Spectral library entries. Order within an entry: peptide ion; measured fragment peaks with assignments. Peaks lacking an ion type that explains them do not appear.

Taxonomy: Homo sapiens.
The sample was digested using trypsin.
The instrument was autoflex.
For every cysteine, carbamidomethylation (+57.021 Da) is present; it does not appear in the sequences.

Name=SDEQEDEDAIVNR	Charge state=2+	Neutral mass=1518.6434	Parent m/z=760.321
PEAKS
289.161 14 y2
332.107 32 b3
388.224 100 y3
460.168 25 b4
501.308 21 y4
572.359 17 y5
650.296 14 y11-H2O++
650.787 22 y11-NH3++
687.377 46 y6
704.245 17 b6
751.325 50 parent-H2O++
751.815 13 parent-NH3++
816.418 29 y7
931.447 40 y8
1060.495 35 y9
1132.423 19 b10
//
Confidence in the match: 99%

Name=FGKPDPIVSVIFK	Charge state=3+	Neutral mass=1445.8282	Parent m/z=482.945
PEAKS
186.124 15 int GK
276.168 16 y2-H2O
286.175 10 int VSV
294.178 6 y2
300.189 8 int IVS
389.253 7 y3-H2O
407.262 33 y3
506.323 22 y4
527.261 13 b5-H2O
545.276 15 b5
593.359 63 y5
609.394 5 int PIVSVI
624.310 9 b6-H2O
642.322 81 b6
642.355 6 b12-NH3++
650.381 9 y12++
692.434 100 y6
755.411 26 b7
//
Confidence in the match: 99%